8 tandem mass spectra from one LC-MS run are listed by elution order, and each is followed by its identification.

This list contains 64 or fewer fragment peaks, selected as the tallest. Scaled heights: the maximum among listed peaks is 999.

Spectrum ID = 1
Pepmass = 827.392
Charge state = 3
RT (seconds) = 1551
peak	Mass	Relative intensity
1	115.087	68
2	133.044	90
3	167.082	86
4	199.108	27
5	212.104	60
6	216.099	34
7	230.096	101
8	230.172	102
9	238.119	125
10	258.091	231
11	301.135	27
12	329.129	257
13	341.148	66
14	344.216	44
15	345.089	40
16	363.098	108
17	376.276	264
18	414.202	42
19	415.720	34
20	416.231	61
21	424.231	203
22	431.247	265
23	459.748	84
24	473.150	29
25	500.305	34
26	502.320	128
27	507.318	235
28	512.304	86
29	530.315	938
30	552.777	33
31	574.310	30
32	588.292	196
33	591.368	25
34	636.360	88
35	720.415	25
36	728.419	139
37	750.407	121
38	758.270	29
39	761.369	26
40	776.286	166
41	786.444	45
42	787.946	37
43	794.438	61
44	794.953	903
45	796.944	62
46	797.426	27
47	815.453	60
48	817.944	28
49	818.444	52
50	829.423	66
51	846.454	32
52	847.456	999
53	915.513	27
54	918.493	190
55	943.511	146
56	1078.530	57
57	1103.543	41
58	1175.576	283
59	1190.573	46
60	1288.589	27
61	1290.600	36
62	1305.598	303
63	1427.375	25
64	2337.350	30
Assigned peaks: 376.276 [y1 +K(tmt)] | 507.318 [y2 +M] | 636.360 [y3 +E] | 750.407 [y4 +N] | 847.456 [y5 +P] | 424.231 [y5 2+] | 918.493 [y6 +A] | 459.748 [y6 2+] | 1078.530 [y7 +C(cam)] | 1175.576 [y8 +P] | 588.292 [y8 2+] | 1290.600 [y9 +D] | 344.216 [b1 +(tmt)-N] | 431.247 [b2 +S] | 530.315 [b3 +V] | 728.419 [b5 +PT] | 815.453 [b6 +S] | 943.511 [b7 +Q] | 1103.543 [b8 +C(cam)] | 1190.573 [b9 +S] | 1305.598 [b10 +D] | 415.720 [y5-NH3 2+] | 512.304 [b3-H2O] | 797.426 [b6-H2O] | 1288.589 [b10-NH3] | 502.320 [a3] | 915.513 [a7] | 199.108 [int. PT] | 212.104 [int. PN] | 216.099 [int. SQ] | 230.096 [int. PC(cam)-CO] | 258.091 [int. PC(cam)] | 329.129 [int. PC(cam)A] | 341.148 [int. PNE] | 345.089 [int. C(cam)SD-H2O] | 363.098 [int. C(cam)SD] | 414.202 [int. PTSQ] | 133.044 [immonium C(cam)] | 230.172 [cleaved tag]
Rank 1: (tmt)-NSVPTSQC(cam)SDPC(cam)APNEMK(tmt)
Probability correct: 99%
Elemental formula: C95[13C]8H168N26[15N]2O36S3
Theoretical neutral mass: 2479.1547 Da
Matched intensity: 75%
Source protein: Metabotropic glutamate receptor 3 (Grm3, Q9QYS2)
Protein positions: 502-519

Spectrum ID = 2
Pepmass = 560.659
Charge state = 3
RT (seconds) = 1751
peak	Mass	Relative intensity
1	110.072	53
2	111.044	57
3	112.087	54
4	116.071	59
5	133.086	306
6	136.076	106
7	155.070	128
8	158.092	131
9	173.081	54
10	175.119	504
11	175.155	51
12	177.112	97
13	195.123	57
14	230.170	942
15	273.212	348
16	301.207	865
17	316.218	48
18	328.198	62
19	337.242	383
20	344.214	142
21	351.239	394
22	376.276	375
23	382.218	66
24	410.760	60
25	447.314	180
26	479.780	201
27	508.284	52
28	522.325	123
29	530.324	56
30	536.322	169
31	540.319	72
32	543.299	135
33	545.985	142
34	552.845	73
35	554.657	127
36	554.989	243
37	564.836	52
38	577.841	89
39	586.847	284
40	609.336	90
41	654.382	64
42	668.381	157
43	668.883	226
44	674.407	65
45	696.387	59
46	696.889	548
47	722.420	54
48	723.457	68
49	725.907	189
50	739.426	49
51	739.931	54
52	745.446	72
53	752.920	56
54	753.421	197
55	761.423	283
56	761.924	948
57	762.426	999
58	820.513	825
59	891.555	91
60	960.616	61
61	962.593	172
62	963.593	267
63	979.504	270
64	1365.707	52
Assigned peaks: 175.119 [y1 +R] | 508.284 [y4 +YGL] | 609.336 [y5 +T] | 722.420 [y6 +I] | 979.504 [y8 +PC(cam)] | 668.883 [y9 2+ +K(tmt)] | 344.214 [b1 +(tmt)-N] | 351.239 [b2 2+ +K(tmt)] | 479.780 [b4 2+ +PC(cam)] | 536.322 [b5 2+ +I] | 586.847 [b6 2+ +T] | 668.381 [b7 2+ +Y] | 696.889 [b8 2+ +G] | 158.092 [y1-NH3] | 328.198 [y3-NH3] | 577.841 [b6-H2O 2+] | 316.218 [a1] | 554.657 [p-H2O 3+] | 554.989 [p-NH3 3+] | 112.087 [immonium R-NH3] | 136.076 [immonium Y] | 230.170 [cleaved tag]
Rank 1: (tmt)-NK(tmt)PC(cam)ITYGLR
Probability correct: 99%
Elemental formula: C69[13C]8H128N18[15N]2O19S
Theoretical neutral mass: 1678.9594 Da
Matched intensity: 37%
Source protein: Cytosolic non-specific dipeptidase (Cndp2, Q9D1A2)
Protein positions: 202-211

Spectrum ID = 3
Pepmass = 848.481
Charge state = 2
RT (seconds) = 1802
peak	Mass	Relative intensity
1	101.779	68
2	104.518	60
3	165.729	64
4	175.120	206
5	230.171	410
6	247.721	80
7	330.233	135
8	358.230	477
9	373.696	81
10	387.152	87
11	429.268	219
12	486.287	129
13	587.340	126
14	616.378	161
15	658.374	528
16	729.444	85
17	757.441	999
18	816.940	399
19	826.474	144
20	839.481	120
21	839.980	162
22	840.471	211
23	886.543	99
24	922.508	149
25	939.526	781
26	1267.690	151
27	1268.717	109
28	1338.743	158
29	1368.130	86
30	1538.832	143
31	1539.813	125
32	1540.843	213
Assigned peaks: 175.120 [y1 +R] | 616.378 [y5] | 939.526 [y8 +PPE] | 1267.690 [y12] | 1338.743 [y13 +A] | 358.230 [b1 +(tmt)-Q] | 429.268 [b2 +A] | 486.287 [b3 +G] | 587.340 [b4 +T] | 658.374 [b5 +A] | 757.441 [b6 +V] | 922.508 [y8-NH3] | 330.233 [a1] | 729.444 [a6] | 839.481 [p-H2O 2+] | 839.980 [p-NH3 2+] | 230.171 [cleaved tag]
Rank 1: (tmt)-QAGTAVPPEVQTLR
Probability correct: 99%
Elemental formula: C71[13C]4H127N20[15N]O23
Theoretical neutral mass: 1694.9518 Da
Matched intensity: 72%
Source protein: Coiled-coil domain-containing protein 22 (Ccdc22, Q9JIG7)
Protein positions: 14-27

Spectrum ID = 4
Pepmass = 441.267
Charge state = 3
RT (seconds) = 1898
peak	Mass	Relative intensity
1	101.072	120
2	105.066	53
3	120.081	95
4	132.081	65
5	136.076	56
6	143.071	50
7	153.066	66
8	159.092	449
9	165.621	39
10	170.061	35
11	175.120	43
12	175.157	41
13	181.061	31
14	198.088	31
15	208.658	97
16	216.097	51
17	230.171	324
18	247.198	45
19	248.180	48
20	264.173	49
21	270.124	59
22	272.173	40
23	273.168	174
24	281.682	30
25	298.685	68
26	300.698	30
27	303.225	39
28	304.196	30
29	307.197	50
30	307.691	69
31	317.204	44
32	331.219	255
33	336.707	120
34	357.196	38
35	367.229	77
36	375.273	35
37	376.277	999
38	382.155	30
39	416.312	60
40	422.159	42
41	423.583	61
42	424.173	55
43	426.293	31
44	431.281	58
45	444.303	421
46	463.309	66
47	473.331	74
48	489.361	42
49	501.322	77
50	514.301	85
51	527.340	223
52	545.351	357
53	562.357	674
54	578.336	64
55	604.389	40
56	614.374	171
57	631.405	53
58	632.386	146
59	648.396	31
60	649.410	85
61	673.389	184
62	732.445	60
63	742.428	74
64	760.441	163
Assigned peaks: 376.277 [y1 +K(tmt)] | 562.357 [y2 +W] | 281.682 [y2 2+] | 331.219 [b1 +(tmt)-T] | 444.303 [b2 +I] | 545.351 [b3 +T] | 632.386 [b4 +S] | 760.441 [b5 +Q] | 273.168 [y2-NH3 2+] | 673.389 [y3-NH3] | 426.293 [b2-H2O] | 527.340 [b3-H2O] | 614.374 [b4-H2O] | 742.428 [b5-H2O] | 303.225 [a1] | 416.312 [a2] | 604.389 [a4] | 732.445 [a5] | 198.088 [int. SQ-H2O] | 216.097 [int. SQ] | 101.072 [immonium Q] | 159.092 [immonium W] | 230.171 [cleaved tag]
Rank 1: (tmt)-TITSQWK(tmt)
Probability correct: 90%
Other possibilities: (tmt)-TLTSQWK(tmt), probability 5%
I/L variants: identical fragment masses.
Elemental formula: C55[13C]8H102N12[15N]2O16
Theoretical neutral mass: 1320.7807 Da
Matched intensity: 69%

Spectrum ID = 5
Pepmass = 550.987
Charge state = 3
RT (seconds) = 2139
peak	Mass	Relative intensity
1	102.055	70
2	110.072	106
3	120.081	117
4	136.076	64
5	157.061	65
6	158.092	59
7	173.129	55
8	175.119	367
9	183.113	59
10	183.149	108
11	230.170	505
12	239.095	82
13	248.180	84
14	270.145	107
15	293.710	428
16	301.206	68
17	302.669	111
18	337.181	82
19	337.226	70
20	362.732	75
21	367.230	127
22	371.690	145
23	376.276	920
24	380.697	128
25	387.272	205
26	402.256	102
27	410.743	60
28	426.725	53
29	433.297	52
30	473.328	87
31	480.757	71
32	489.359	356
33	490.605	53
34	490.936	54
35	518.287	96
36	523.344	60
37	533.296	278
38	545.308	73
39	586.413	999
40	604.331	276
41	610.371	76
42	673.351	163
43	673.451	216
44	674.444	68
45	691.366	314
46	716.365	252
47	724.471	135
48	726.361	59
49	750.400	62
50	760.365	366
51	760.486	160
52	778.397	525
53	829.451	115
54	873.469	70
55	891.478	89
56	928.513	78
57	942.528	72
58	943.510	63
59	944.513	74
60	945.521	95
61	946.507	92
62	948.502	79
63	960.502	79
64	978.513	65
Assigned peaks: 376.276 [y1 +K(tmt)] | 489.359 [y2 +L] | 586.413 [y3 +P] | 293.710 [y3 2+] | 673.451 [y4 +S] | 337.226 [y4 2+] | 301.206 [b1 +(tmt)-A] | 402.256 [b2 +T] | 533.296 [b3 +M] | 604.331 [b4 +A] | 691.366 [b5 +S] | 778.397 [b6 +S] | 891.478 [b7 +L] | 978.513 [b8 +S] | 673.351 [b5-H2O] | 873.469 [b7-H2O] | 960.502 [b8-H2O] | 750.400 [a6] | 545.308 [p-NH3 3+] | 230.170 [cleaved tag]
Rank 1: (tmt)-ATMASSLSSPLK(tmt)
Probability correct: 99%
Elemental formula: C66[13C]8H129N15[15N]2O22S
Theoretical neutral mass: 1649.9428 Da
Matched intensity: 55%
Source protein: 480-kDa ankyrinG (Ank3, W6PPR4)
Protein positions: 1693-1704

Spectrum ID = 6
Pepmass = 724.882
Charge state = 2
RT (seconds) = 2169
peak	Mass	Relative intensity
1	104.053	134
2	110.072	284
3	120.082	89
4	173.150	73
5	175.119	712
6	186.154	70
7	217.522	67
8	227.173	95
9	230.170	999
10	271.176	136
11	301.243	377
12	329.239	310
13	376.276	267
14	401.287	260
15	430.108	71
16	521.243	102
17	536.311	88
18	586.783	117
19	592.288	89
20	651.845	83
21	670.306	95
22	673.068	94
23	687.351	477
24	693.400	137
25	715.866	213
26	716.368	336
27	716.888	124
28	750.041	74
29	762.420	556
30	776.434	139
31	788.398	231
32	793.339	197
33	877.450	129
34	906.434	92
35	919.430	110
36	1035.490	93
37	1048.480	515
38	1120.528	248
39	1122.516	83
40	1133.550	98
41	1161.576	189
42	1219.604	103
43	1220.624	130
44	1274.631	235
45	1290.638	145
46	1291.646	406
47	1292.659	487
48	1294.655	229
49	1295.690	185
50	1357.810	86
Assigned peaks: 175.119 [y1 +R] | 401.287 [y3 +LI] | 762.420 [y6 +TME] | 877.450 [y7 +D] | 1120.528 [y9 +NE] | 329.239 [b1 +(tmt)-V] | 687.351 [b4 +NED] | 788.398 [b5 +T] | 919.430 [b6 +M] | 1048.480 [b7 +E] | 1161.576 [b8 +L] | 271.176 [y2-NH3] | 301.243 [a1] | 716.368 [p-NH3 2+] | 227.173 [int. LI] | 104.053 [immonium M] | 230.170 [cleaved tag]
Rank 1: (tmt)-VNEDTMELIR
Probability correct: 99%
Elemental formula: C58[13C]4H106N15[15N]O21S
Theoretical neutral mass: 1447.7544 Da
Matched intensity: 55%
Source protein: Long-chain fatty acid transport protein 4 (Slc27a4, Q91VE0)
Protein positions: 421-430

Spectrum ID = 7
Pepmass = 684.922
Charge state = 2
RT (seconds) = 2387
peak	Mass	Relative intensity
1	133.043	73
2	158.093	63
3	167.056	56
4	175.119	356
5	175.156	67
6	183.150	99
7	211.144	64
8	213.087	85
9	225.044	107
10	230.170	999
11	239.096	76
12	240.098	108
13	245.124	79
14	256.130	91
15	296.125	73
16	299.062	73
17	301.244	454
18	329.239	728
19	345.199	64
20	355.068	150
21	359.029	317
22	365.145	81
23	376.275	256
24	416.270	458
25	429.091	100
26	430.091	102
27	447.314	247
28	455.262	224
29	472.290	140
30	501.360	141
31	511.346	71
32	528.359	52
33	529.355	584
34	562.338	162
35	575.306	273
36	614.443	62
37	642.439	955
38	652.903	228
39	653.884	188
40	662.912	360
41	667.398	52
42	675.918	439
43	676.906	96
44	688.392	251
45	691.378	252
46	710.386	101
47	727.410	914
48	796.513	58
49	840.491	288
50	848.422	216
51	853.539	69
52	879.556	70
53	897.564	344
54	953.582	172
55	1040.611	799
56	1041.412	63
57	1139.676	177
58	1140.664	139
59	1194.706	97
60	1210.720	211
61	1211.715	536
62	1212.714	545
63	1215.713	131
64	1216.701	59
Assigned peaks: 175.119 [y1 +R] | 472.290 [y4 +PLS] | 727.410 [y7 +PGT] | 840.491 [y8 +L] | 953.582 [y9 +I] | 1040.611 [y10 +S] | 329.239 [b1 +(tmt)-V] | 416.270 [b2 +S] | 529.355 [b3 +I] | 642.439 [b4 +L] | 796.513 [b6 +PG] | 897.564 [b7 +T] | 158.093 [y1-NH3] | 245.124 [y2-NH3] | 455.262 [y4-NH3] | 710.386 [y7-NH3] | 511.346 [b3-H2O] | 879.556 [b7-H2O] | 301.244 [a1] | 501.360 [a3] | 614.443 [a4] | 675.918 [p-H2O 2+] | 183.150 [int. LP-CO] | 211.144 [int. LP] | 256.130 [int. PGT] | 230.170 [cleaved tag]
Rank 1: (tmt)-VSILPGTPLSR
Probability correct: 99%
Elemental formula: C59[13C]4H110N15[15N]O17
Theoretical neutral mass: 1367.8339 Da
Matched intensity: 59%
Source protein: Calcium-activated potassium channel subunit alpha-1 (Kcnma1, Q08460)
Protein positions: 845-855
Probably mixed in: (tmt)-DVMIC(cam)PDTSLEDAK(tmt) (3+, m/z 684.68): 376.275 [y1] | 447.314 [y2] | 562.338 [y3] | 575.306 [b3] | 688.392 [b4] | 691.378 [y4] | 848.422 [b5]

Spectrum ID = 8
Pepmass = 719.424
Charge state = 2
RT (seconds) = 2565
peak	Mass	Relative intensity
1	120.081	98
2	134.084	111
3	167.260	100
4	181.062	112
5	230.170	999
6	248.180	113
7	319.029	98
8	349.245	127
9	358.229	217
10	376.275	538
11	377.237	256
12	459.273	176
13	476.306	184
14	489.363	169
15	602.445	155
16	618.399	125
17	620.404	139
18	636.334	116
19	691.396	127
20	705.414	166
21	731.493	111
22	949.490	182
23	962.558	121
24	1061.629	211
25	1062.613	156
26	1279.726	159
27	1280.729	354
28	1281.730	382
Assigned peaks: 376.275 [y1 +K(tmt)] | 489.363 [y2 +L] | 602.445 [y3 +I] | 962.558 [y6 +C(cam)EA] | 1061.629 [y7 +V] | 377.237 [b1 +(tmt)-F] | 476.306 [b2 +V] | 636.334 [b3 +C(cam)] | 949.490 [b6 +EAI] | 349.245 [a1] | 120.081 [immonium F] | 230.170 [cleaved tag]
Rank 1: (tmt)-FVC(cam)EAILK(tmt)
Probability correct: 99%
Elemental formula: C61[13C]8H114N12[15N]2O16S
Theoretical neutral mass: 1436.8467 Da
Matched intensity: 54%
Source protein: Tyrosine-protein phosphatase non-receptor type 4 (Ptpn4, Q9WU22)
Protein positions: 903-910

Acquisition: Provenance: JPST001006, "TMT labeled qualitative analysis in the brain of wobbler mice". Sample: Mus musculus. Conditions of this sample: material: brain; tmt mix: wobbler and wild type; fraction: 5. The digest was prepared with trypsin. Spectra were acquired on Q Exactive.